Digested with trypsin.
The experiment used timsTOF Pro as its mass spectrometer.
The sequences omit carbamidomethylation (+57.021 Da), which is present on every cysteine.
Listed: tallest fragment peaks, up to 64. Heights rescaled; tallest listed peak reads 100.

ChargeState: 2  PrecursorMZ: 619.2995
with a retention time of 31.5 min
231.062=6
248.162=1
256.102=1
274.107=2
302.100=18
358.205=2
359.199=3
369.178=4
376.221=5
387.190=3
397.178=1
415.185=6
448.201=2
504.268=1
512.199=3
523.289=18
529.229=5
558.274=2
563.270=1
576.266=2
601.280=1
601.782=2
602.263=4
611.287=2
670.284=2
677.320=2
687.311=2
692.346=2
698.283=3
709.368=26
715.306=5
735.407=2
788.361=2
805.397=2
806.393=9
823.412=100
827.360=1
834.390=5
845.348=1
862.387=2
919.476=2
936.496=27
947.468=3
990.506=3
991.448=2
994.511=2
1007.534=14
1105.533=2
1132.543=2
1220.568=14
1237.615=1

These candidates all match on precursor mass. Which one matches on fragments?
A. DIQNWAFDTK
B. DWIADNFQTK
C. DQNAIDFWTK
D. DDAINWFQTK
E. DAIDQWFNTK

Candidate D. Count the b and y ions that match: 1 for A, 6 for B, 2 for C, 13 for D and 3 for E.

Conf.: confident
Fragment assignments: 248.162 -> y2, 376.221 -> y3, 523.289 -> y4, 709.368 -> y5, 823.412 -> y6, 936.496 -> y7, 1007.534 -> y8, 504.268 -> y8²⁺, 231.062 -> b2, 302.100 -> b3, 415.185 -> b4, 529.229 -> b5, 715.306 -> b6, 358.205 -> y3-H2O, 692.346 -> y5-NH3, 805.397 -> y6-H2O, 806.393 -> y6-NH3, 919.476 -> y7-NH3, 990.506 -> y8-NH3, 1105.533 -> y9-NH3, 397.178 -> b4-H2O, 512.199 -> b5-NH3, 698.283 -> b6-NH3, 845.348 -> b7-NH3, 274.107 -> a3, 387.190 -> a4, 687.311 -> a6, 448.201 -> int. NWF